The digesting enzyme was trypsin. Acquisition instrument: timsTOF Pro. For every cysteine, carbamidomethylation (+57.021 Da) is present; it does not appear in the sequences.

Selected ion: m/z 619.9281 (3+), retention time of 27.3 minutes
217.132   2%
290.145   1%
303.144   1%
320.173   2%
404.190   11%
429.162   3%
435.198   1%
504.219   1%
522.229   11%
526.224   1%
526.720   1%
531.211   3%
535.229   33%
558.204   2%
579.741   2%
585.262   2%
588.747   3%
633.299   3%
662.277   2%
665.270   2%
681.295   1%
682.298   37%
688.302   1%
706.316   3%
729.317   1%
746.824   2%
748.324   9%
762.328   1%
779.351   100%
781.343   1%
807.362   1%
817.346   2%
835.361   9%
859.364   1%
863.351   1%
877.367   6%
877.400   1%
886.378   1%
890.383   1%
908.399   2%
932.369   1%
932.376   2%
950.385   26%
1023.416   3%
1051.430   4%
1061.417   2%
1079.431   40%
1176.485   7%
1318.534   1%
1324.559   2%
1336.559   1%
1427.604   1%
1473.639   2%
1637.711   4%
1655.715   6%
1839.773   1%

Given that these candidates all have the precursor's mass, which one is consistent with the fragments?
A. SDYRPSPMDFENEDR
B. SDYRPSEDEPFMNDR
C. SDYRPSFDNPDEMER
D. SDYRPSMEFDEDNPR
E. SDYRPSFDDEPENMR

SDYRPSEDEPFMNDR, choice B. How many b and y ions does each candidate match? 7 for A, 18 for B, 7 for C, 5 for D and 6 for E.

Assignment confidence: 0.99
Fragment ions: 779.351: y6 | 1079.431: b9 | 682.298: y5 | 535.229: y4 | 950.385: b8 | 404.190: y3 | 522.229: b4 | 835.361: b7 | 1176.485: b10 | 1655.715: y13 | 877.367: y14-NH3++ | 1637.711: y13-H2O | 1051.430: a9 | 706.316: b6 | 588.747: b10++ | 531.211: b9-H2O++ | 1023.416: y8 | 429.162: int PSED | 558.204: int PSEDE | 1061.417: b9-H2O | 932.376: b8-H2O | 908.399: y7 | 662.277: b11++ | 665.270: y5-NH3 | 817.346: b7-H2O | 320.173: int YR | 579.741: b10-H2O++ | 746.824: y12++ | 890.383: y7-H2O | 504.219: b4-H2O | 1336.559: y11 | 688.302: b6-H2O | 762.328: y6-NH3 | 807.362: a7 | 435.198: int DYR | 290.145: y2 | 1318.534: y11-H2O